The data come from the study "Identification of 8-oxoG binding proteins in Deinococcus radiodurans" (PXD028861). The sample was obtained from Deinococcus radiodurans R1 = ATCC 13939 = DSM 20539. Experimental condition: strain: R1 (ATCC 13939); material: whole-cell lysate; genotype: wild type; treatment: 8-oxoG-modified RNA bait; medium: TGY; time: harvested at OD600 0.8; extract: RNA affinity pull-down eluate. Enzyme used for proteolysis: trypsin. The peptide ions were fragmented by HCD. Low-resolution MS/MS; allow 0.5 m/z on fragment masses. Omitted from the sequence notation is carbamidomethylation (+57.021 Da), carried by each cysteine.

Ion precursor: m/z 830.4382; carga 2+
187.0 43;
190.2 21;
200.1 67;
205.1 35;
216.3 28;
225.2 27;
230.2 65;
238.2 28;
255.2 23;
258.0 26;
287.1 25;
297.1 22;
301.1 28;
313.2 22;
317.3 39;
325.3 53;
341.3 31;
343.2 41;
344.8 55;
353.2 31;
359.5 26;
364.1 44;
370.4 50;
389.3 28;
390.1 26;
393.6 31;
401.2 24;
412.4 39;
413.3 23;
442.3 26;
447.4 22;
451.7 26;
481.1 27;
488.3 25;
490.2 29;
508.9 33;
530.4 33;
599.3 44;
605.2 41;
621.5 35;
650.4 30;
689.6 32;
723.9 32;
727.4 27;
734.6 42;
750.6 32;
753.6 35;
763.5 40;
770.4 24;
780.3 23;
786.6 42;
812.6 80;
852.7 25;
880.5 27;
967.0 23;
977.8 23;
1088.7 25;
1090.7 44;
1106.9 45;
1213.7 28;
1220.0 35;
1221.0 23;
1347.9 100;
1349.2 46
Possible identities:
- AQLGALEDQIVEFAR [high]
PTMs: none; Molecular formula: C73H118N20O24; Calculated mass: 1658.8628 Da; Error: -0.6 ppm; Matched intensity: 22%; Bond coverage: 9 of 14; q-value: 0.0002; Precursor neutral mass: 1658.862 Da
Labelled peaks:
1347.9,y12
200.1,b2
370.4,b4
1106.9,y9
734.6,y6
621.5,y5
1220.0,y10
393.6,y3
1088.7,y9-H2O
1221.0,y10 iso1
977.8,y8
313.2,b3